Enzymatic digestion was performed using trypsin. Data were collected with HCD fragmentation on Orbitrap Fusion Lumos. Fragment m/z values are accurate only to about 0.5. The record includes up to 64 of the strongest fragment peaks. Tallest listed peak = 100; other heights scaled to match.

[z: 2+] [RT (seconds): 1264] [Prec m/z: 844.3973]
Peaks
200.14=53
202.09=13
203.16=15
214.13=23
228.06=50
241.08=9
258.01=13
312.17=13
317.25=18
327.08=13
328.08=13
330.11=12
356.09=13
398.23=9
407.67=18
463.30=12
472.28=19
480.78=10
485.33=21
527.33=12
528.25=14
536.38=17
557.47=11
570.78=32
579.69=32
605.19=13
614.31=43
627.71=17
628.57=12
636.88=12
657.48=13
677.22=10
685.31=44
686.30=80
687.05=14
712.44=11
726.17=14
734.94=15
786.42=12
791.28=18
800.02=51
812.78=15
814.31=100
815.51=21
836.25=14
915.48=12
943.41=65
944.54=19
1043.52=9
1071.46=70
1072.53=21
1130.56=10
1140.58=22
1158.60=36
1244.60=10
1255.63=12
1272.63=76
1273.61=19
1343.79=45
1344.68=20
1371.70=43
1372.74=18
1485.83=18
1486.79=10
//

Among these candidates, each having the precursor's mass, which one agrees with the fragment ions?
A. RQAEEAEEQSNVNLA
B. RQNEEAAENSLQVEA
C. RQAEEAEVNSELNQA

Pick A, RQAEEAEEQSNVNLA. b and y ions that find a matching peak: 20 for A, 5 for B and 8 for C.

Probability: 99%
Fragment annotation: y2 = 203.16, y3 = 317.25, a3 = 328.08, b3 = 356.09, y4-H2O = 398.23, b8^2 = 472.28, b4 = 485.33, b9^2 = 536.38, b10^2 = 579.69, b5 = 614.31, b11^2 = 636.88, a6 = 657.48, b6 = 685.31, b12^2 = 686.30, a7 = 786.42, b14^2 = 800.02, b7 = 814.31, b8 = 943.41, b8 M+1 = 944.54, a9 = 1043.52, b9 = 1071.46, b9 M+1 = 1072.53, a10 = 1130.56, b10-H2O = 1140.58, b10 = 1158.60, a11 = 1244.60, b11-NH3 = 1255.63, b11 = 1272.63, b11 M+1 = 1273.61, b12 = 1371.70, b12 M+1 = 1372.74, b13 = 1485.83, b13 M+1 = 1486.79